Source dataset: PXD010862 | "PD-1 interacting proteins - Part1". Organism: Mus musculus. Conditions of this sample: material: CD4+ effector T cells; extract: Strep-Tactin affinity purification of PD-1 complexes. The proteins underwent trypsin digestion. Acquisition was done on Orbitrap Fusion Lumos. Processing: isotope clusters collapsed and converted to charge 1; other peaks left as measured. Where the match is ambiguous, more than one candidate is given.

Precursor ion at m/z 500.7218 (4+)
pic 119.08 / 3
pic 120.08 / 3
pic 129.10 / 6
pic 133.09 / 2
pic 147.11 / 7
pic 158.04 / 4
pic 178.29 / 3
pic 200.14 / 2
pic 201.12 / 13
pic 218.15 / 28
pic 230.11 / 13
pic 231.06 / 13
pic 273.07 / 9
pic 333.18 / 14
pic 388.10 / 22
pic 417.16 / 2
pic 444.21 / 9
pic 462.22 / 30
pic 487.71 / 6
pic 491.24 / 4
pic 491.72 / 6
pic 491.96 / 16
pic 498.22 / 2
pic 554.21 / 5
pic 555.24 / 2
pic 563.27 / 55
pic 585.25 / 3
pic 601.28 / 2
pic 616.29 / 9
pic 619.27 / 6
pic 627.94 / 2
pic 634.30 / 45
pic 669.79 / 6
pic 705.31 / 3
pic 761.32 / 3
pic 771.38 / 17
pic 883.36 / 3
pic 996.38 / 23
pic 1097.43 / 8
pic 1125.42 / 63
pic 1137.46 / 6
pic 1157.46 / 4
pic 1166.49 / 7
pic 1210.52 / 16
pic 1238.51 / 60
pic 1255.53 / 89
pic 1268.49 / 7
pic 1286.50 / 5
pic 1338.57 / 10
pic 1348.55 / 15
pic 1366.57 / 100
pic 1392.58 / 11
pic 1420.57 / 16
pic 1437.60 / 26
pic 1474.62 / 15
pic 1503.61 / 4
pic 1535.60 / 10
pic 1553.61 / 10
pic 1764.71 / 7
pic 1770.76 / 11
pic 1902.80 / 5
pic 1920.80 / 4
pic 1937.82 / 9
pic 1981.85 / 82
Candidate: TQLEELEDELQATEDAK + a calcium ion in place of two protons (+37.947 Da) (site open), 90%
Precursor neutral mass: 1998.858 Da
Ions assigned: 129.10 y1-H2O; 147.11 y1; 200.14 y2-H2O; 201.12 y2-NH3; 218.15 y2; 230.11 b2; 333.18 y3; 417.16 internal ATED; 444.21 y4-H2O; 462.22 y4; 563.27 y5; 601.28 b5; 616.29 y6-H2O; 634.30 y6; 996.38 b8; 1097.43 a9; 1125.42 b9; 1157.46 y10; 1210.52 a10; 1238.51 b10; 1268.49 y11-H2O; 1286.50 y11; 1338.57 a11; 1348.55 b11-H2O; 1366.57 b11; 1420.57 b12-NH3; 1437.60 b12; 1764.71 b15-H2O; 1770.76 y15